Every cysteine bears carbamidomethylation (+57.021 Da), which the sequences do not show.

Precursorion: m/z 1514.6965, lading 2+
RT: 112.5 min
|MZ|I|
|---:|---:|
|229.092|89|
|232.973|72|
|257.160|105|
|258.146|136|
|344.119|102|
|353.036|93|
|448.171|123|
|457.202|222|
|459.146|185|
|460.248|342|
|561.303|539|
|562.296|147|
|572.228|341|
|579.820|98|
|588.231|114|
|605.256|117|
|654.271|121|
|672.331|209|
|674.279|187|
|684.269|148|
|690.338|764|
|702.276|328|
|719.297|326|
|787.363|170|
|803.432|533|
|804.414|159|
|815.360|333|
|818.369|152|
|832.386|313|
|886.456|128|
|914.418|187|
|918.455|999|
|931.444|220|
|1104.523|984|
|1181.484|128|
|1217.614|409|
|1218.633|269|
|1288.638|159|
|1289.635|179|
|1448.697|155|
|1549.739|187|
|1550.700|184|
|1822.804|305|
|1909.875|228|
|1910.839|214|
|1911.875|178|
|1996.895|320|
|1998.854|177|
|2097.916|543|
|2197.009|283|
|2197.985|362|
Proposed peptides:
  FLDDNNIVTSSGDTTCALWDIETGQQK (0.99)
Chemical formula: C128H198N34O49S; Calculated mass: 3027.3768 Da; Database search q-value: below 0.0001; Protein match: Guanine nucleotide-binding protein G(I)/G(S)/G(T) subunit beta-3 (Gnb3, Q61011); Location: 151-177; Observed mass: 3027.378 Da
Peak labels: 460.248 [y4], 561.303 [y5], 690.338 [y6], 803.432 [y7], 918.455 [y8], 1104.523 [y9], 1217.614 [y10], 1288.638 [y11], 1448.697 [y12], 1549.739 [y13], 1822.804 [y16], 1909.875 [y17], 1996.895 [y18], 2097.916 [y19], 2197.009 [y20], 605.256 [b5], 719.297 [b6], 832.386 [b7], 931.444 [b8], 257.160 [y2-H2O], 258.146 [y2-NH3], 672.331 [y6-H2O], 588.231 [b5-NH3], 702.276 [b6-NH3], 815.360 [b7-NH3], 914.418 [b8-NH3], 229.092 [internal NN], 344.119 [internal DNN], 457.202 [internal DNNI], 459.146 [internal DDNN], 1289.635 [y11 iso1]

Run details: The analysed material came from Mus musculus. Sample conditions: material: retina; genotype: wild type; health: healthy; time: postnatal day 38; setting: dark rearing to postnatal day 28, then cyclic light rearing for 9 days; sex: female. The digestion used trypsin. Fragment spectra were generated by HCD and measured on Q Exactive.